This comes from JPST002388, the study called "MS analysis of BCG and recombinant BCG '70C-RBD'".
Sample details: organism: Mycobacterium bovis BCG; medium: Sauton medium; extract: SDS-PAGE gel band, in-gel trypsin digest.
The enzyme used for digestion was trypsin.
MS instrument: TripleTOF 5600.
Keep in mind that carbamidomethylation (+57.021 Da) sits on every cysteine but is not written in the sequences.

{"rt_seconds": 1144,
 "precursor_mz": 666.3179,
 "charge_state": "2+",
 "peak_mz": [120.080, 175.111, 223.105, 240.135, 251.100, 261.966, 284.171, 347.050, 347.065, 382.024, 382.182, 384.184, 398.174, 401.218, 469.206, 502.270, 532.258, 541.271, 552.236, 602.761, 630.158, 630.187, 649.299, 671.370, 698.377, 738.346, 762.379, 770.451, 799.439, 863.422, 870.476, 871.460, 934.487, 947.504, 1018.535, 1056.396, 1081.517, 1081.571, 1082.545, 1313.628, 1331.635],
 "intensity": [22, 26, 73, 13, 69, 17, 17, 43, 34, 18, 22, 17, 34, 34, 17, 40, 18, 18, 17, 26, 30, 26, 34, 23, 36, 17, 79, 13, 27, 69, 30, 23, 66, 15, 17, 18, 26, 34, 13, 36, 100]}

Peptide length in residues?
It contains 11 residues.

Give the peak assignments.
{"120.080": "imm(F)", "223.105": "a2", "251.100": "b2", "384.184": "y3-NH3", "398.174": "b3", "401.218": "y3", "469.206": "b4", "502.270": "y4", "532.258": "y9-H2O++", "541.271": "y9++", "552.236": "b5-H2O", "649.299": "y5", "698.377": "y6-CH4SO", "762.379": "y6", "863.422": "y7", "1081.517": "y9", "1331.635": "p"}

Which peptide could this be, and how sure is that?
SYFATLM[Oxidation]TPER (prob. 99%)

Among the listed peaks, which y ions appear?
y3, y4, y5, y6, y7 and y9.

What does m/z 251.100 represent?
The identity of the m/z 251.100 peak is b2: the first 2 residues (SY), charge 1+.

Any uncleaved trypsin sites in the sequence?
No missed cleavages.

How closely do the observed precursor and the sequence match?
Taking 666.3186 as the calculated m/z, the error equals -1.1 ppm.